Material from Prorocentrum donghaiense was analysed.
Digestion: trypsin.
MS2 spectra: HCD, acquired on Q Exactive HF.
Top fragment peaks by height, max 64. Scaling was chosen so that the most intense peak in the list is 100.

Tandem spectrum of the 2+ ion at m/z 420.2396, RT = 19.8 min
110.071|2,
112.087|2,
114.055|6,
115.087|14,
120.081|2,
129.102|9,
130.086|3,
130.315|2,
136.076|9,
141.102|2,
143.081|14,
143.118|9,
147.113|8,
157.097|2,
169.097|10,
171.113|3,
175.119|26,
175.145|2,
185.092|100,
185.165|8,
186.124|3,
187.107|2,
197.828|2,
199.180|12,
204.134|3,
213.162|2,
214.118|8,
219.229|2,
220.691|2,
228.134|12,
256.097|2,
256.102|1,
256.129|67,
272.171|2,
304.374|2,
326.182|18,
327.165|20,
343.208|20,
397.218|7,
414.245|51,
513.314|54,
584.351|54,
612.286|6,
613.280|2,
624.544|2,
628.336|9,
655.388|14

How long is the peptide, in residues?
Length: 9 residues.

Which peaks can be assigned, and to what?
b2	185.092
b3	256.129
y5	513.314
y6	584.351
y4	414.245
y1	175.119
y3	343.208
b4	327.165
y3-NH3	326.182
internal-AA	143.081
internal-AA-CO	115.087
y7	655.388
a3	228.134
internal-AP	169.097
internal-AV-CO	143.118
internal-AAA	214.118
y4-NH3	397.218
b1	114.055
internal-AV	171.113
a2	157.097
internal-AP-CO	141.102
immonium R-NH3	112.087

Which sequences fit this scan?
* [Acetyl]-AAAAVAPAR: 99%